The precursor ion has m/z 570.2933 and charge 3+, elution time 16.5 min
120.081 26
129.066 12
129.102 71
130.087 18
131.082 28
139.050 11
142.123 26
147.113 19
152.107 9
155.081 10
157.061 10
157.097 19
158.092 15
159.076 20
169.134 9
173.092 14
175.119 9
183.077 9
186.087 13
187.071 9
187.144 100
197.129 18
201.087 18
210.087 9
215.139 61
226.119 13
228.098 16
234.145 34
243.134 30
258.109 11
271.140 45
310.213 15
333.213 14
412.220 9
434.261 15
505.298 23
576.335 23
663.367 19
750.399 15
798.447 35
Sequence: LTLEAEGSSASSAATVSK (0.99)
PTMs: none
Elemental formula: C70H121N19O30
Error: +3.2 ppm
Precursor neutral mass: 1707.858 Da
Residues the ladder does not order: L1-T2, L3-A10
Assignments:
y1: 147.113
y2: 234.145
y3: 333.213
y4: 434.261
y5: 505.298
y6: 576.335
y7: 663.367
y8: 750.399
b2: 215.139
y1-H2O: 129.102
y1-NH3: 130.087
b2-H2O: 197.129
b3-H2O: 310.213
a2: 187.144
internal SA-CO: 131.082
internal AT-H2O: 155.081
internal SA: 159.076
internal AT: 173.092
internal EA-H2O: 183.077
internal EG: 187.071
internal EA: 201.087
internal LE: 243.134
internal AEG: 258.109

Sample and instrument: The sample was digested using trypsin. Mass spectrometer Q Exactive, fragmentation HCD.